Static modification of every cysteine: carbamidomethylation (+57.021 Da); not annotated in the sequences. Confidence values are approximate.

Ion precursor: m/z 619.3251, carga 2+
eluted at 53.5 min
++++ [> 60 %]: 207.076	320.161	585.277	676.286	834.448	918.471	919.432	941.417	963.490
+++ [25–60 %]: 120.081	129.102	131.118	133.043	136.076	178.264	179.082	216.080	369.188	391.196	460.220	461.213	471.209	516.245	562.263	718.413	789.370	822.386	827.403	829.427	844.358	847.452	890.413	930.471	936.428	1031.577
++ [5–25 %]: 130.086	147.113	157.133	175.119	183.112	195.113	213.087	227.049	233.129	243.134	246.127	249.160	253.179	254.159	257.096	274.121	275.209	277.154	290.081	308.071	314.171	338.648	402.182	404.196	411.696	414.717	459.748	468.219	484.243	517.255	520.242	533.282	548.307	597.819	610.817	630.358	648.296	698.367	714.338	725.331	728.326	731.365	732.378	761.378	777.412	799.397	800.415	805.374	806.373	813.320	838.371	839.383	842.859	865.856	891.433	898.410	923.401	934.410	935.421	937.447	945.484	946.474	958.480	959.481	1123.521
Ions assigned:
m/z 147.113: y1
m/z 275.209: y2
m/z 548.307: y5
m/z 718.413: y7
m/z 847.452: y8
m/z 459.748: y9(2+)
m/z 1031.577: y10
m/z 207.076: b1
m/z 320.161: b2
m/z 391.196: b3
m/z 520.242: b4
m/z 129.102: y1-H2O
m/z 130.086: y1-NH3
m/z 179.082: a1
m/z 610.817: p-NH3(2+)
m/z 314.171: internal LAE
m/z 136.076: imm(Y)
What it could be:
1) [Carbamyl]-YLAEVASGEKK [highly likely, 90%]
Modifications: carbamylation on the N-terminus | Mass error: +0.5 ppm | Species: Mus musculus | Neutral mass: 1236.636 Da

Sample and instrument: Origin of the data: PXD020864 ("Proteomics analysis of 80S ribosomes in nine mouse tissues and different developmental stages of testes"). Species sampled: Mus musculus. Sample details: material: brain; time: adult; extract: 80S ribosome (monosome) proteins. Proteolytic enzyme: trypsin. Fragmentation was carried out by HCD, with Orbitrap Fusion Lumos as the instrument.